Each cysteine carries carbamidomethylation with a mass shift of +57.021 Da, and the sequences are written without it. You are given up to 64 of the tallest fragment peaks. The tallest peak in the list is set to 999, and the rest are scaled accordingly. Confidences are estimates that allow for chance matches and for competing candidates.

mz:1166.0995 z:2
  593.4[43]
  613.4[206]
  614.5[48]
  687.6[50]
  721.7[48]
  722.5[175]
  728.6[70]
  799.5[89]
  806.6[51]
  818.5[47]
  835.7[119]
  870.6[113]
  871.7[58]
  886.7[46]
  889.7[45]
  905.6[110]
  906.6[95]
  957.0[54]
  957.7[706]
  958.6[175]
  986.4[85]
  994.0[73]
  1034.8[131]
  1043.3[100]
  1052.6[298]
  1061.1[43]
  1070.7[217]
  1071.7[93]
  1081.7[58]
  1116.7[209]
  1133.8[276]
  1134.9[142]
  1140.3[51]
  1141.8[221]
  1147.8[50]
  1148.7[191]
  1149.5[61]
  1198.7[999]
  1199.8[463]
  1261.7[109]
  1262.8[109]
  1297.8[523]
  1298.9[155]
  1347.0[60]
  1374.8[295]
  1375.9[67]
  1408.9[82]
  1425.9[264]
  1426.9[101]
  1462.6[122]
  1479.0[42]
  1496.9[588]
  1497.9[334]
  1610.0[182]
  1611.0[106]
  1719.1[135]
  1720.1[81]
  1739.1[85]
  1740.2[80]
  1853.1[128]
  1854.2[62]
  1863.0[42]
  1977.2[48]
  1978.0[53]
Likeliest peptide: VENK(+8.01)NEIAQVGAISAADEEIGR(+10.01)
Reliability: very strong
Modifications: a heavy SILAC label on K4 and a heavy SILAC label on R22 | Chemical formula: C84[13C]12H161N23[15N]6O37 | Calculated mass: 2330.1833 Da | Bonds covered: 15 of 21 | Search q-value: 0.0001 | Protein: Chaperonin GroEL (groEL, A6QIM7) | Protein's organism: Staphylococcus aureus | Observed mass: 2330.184 Da | Stretches of unproven order: V1-K4, I20-R22
Fragment matches: 593.4 b5; 613.4 y5; 614.5 y5 M+1; 722.5 b6; 728.6 y6; 799.5 y7; 818.5 b7-NH3; 835.7 b7; 870.6 y8; 871.7 y8 M+1; 889.7 b8-NH3; 906.6 b8; 957.7 y9; 958.6 y9 M+1; 986.4 y19-H2O++; 1034.8 b9; 1043.3 y20-H2O++; 1070.7 y10; 1071.7 y10 M+1; 1116.7 b10-NH3; 1133.8 b10; 1134.9 b10 M+1; 1141.8 y11; 1198.7 y12; 1199.8 y12 M+1; 1261.7 b12; 1297.8 y13; 1298.9 y13 M+1; 1347.0 a13; 1374.8 b13; 1375.9 b13 M+1; 1408.9 y14-NH3; 1425.9 y14; 1426.9 y14 M+1; 1479.0 y15-H2O; 1496.9 y15; 1497.9 y15 M+1; 1610.0 y16; 1611.0 y16 M+1; 1719.1 b17; 1720.1 b17 M+1; 1739.1 y17; 1740.2 y17 M+1; 1853.1 y18; 1854.2 y18 M+1; 1977.2 b19; 1978.0 b19 M+1

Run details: The material is from Staphylococcus aureus subsp. aureus str. Newman. Conditions of this sample: strain: Newman; material: cells; medium: chemically defined medium without methionine; treatment: methionine addition after methionine deprivation; dose: 10 mM methionine. Peptides were produced with trypsin as the protease. Fragment m/z values are accurate only to about 0.5.